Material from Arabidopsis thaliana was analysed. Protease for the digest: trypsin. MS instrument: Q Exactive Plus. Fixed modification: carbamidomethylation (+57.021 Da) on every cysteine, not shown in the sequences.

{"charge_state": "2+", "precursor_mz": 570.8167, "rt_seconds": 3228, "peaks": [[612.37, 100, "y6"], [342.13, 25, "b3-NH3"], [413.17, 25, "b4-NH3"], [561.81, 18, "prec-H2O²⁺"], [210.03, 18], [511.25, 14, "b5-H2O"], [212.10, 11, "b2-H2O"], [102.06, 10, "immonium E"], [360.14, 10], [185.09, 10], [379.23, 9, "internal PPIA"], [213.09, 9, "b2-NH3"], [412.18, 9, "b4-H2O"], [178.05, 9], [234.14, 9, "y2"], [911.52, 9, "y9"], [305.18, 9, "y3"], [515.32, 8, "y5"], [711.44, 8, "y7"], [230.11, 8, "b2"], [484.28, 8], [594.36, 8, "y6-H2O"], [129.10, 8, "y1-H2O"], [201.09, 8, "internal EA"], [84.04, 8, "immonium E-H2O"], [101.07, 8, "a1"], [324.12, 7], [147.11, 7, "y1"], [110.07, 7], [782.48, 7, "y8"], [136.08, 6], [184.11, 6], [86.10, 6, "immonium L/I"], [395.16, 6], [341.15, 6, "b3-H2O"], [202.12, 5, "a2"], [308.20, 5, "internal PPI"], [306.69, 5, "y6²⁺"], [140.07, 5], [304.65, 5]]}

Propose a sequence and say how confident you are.
QTEAVPPIASK (confidence 0.99)